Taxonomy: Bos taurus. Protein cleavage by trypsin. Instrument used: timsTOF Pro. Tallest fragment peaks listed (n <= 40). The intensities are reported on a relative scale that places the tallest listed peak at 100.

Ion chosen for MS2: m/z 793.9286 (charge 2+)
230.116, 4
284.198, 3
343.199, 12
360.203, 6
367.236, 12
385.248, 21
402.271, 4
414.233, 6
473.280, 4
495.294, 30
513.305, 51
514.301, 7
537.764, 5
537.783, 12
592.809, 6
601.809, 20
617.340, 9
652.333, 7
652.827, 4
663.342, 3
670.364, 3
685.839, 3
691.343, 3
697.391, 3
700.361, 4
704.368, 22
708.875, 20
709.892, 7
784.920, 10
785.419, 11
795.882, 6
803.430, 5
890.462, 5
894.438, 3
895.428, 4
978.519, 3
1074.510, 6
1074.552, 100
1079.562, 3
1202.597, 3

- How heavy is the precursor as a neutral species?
  By the relation M = (m/z − 1.00728) × 2, M is 1585.843 Da.

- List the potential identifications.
  AVLTQPSSVSGSLGQR
Estimated probability: 99%

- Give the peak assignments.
  y3: 360.203
y4: 473.280
y6: 617.340
y7: 704.368
y8: 803.430
y9: 890.462
y11: 1074.552
y11²⁺: 537.783
y12: 1202.597
y12²⁺: 601.809
y13²⁺: 652.333
y14²⁺: 708.875
b3: 284.198
b4: 385.248
b5: 513.305
b7: 697.391
y12-H2O²⁺: 592.809
y14-NH3²⁺: 700.361
b4-H2O: 367.236
b5-H2O: 495.294
prec-H2O²⁺: 784.920
prec-NH3²⁺: 785.419
int LTQ: 343.199

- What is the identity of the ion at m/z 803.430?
  Identity of m/z 803.430: y8 - the last 8 residues (VSGSLGQR), charge 1+.

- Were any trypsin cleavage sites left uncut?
  None were missed.

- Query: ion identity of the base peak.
  The signal at m/z 1074.552 is annotated y11: the last 11 residues (PSSVSGSLGQR), charge 1+.